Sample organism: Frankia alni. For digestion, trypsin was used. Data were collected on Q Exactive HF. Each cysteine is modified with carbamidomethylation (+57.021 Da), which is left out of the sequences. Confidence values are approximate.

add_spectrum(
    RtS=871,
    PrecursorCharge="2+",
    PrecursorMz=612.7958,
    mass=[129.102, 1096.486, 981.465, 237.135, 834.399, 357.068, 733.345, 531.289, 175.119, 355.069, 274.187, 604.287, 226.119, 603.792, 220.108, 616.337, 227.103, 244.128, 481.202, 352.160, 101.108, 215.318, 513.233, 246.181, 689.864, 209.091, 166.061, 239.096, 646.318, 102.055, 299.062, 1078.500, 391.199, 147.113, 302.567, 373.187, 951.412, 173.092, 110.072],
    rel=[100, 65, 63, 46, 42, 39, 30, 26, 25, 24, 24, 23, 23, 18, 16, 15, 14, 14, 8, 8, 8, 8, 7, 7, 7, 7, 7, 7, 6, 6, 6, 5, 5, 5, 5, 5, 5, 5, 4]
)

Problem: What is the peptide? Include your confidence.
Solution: {"KDFTSDQEVR": 0.99}

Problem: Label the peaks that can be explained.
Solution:
| m/z | ion |
|---|---|
| 101.11 | a1 |
| 102.06 | imm. E |
| 175.12 | y1 |
| 226.12 | b2-18 |
| 227.10 | b2-17 |
| 244.13 | b2 |
| 274.19 | y2 |
| 373.19 | b3-18 |
| 391.20 | b3 |
| 531.29 | y4 |
| 603.79 | parent-18^2 |
| 604.29 | parent-17^2 |
| 646.32 | y5 |
| 733.35 | y6 |
| 834.40 | y7 |
| 951.41 | b8 |
| 981.47 | y8 |
| 1078.50 | y9-18 |
| 1096.49 | y9 |

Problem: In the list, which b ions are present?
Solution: b2, b3 and b8.

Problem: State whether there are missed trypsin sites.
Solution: 1, after K1.

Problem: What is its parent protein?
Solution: Oxidoreductase,beta-subunit (FRAAL1050, Q0RRV0), residues 28 to 37.

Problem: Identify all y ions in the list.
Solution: y1, y2, y4, y5, y6, y7, y8 and y9.